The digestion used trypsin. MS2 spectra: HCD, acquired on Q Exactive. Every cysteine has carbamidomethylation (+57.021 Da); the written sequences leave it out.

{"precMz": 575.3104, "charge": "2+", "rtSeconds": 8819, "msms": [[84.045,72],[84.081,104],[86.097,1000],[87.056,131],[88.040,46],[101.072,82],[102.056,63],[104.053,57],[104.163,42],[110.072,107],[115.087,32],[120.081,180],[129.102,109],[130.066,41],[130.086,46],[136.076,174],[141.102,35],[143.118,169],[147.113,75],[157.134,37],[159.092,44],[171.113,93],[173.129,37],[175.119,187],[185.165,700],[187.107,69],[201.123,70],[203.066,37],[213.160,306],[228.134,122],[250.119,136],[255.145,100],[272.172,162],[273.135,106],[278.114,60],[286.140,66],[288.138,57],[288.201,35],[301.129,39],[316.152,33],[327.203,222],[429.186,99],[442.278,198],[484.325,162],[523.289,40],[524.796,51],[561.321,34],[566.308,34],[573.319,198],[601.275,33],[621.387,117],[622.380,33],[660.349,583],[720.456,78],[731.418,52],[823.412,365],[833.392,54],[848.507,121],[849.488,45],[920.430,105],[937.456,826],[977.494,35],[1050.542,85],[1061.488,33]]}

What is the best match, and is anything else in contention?
  VLNYSMGLPR, very high, 99%

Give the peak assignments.
86.097 imm L/I
87.056 imm N
104.053 imm M
136.076 imm Y
143.118 GL-CO internal
171.113 GL internal
175.119 y(1)
185.165 a(2)
213.160 b(2)
228.134 LN internal
250.119 NY-CO internal
255.145 y(2)-NH3
272.172 y(2)
278.114 NY internal
327.203 b(3)
442.278 y(4)
566.308 precursor-H2O++
573.319 y(5)
660.349 y(6)
823.412 y(7)
920.430 y(8)-NH3
937.456 y(8)
1050.542 y(9)

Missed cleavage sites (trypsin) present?
It has none.

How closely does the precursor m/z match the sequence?
The expected m/z is 575.3079, making the error +4.4 ppm.

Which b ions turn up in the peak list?
b2 and b3.

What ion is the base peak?
m/z 86.097 is assigned as imm L/I, that is, the immonium ion of leucine or isoleucine.